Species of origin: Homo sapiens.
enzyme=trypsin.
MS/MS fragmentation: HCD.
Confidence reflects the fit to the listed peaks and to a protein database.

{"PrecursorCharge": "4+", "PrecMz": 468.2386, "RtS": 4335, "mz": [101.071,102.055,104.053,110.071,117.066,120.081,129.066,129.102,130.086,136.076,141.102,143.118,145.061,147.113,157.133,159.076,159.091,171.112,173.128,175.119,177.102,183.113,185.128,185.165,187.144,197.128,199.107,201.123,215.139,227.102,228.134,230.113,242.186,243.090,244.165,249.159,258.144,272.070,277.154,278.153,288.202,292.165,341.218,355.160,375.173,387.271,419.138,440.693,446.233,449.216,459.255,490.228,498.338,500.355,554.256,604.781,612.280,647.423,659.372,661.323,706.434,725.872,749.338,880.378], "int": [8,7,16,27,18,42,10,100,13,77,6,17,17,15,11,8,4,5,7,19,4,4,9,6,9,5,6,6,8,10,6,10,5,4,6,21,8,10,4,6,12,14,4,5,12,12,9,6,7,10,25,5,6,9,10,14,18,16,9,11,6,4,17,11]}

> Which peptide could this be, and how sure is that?
SGLYKLTGAVMHYGNMK - very high

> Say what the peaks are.
y1+: 147.113
y2+: 278.153
y4+: 449.216
y5+: 612.280
y6+: 749.338
y6++: 375.173
y7+: 880.378
y7++: 440.693
y8++: 490.228
y10++: 554.256
y11++: 604.781
y12++: 661.323
b2+: 145.061
b3+: 258.144
y1-H2O+: 129.102
y1-NH3+: 130.086
a2+: 117.066
int. GAV: 228.134
int. TGA: 230.113
Imm-M: 104.053
Imm-H: 110.071
Imm-Y: 136.076

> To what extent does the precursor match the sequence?
The computed m/z is 468.2392; the error is therefore -1.3 ppm.

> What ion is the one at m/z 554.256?
At m/z 554.256 the ion is y10++, which denotes the last 10 residues (GAVMHYGNMK), charge 2+.